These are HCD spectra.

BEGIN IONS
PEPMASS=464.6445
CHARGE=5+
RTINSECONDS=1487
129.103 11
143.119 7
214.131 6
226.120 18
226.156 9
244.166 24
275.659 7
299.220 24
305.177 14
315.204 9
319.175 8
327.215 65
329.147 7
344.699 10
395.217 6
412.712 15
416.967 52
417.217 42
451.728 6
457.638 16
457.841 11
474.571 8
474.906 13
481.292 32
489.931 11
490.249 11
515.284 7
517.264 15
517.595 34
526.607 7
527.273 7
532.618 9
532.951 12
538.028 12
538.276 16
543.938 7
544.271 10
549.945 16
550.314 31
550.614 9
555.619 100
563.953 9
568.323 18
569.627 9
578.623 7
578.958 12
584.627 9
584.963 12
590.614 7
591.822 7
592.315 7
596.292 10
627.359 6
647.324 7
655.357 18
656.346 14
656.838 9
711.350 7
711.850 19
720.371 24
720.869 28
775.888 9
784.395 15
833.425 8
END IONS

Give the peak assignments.
y2 +PK 244.166, y3 +A 315.204, y5 +AE 515.284, y11 2+ 591.822, y12 2+ +E 656.346, y13 2+ +Q 720.371, y14 2+ +Q 784.395, y15 3+ +P 555.619, y16 3+ +S 584.627, b2 +RG 214.131, b3 +L 327.215, b5 +PG 481.292, b6 +S 568.323, b7 +S 655.357, y1-H2O 129.103, y2-H2O 226.156, y12-H2O 2+ 647.324, y13-NH3 2+ 711.850, y14-NH3 2+ 775.888, b6-H2O 550.314, b6-H2O 2+ 275.659, b7-H2O 2+ 319.175, a3 299.220, a7 627.359, PQ internal 226.120, PGSS internal 329.147, y16 3+ iso1 584.963, y13 2+ iso1 720.869

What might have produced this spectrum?
RGLPGSSPQQENRPGDKAEAPK (0.99)

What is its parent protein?
Prickle-like protein 4 (PRICKLE4, Q2TBC4), residues 260 to 281.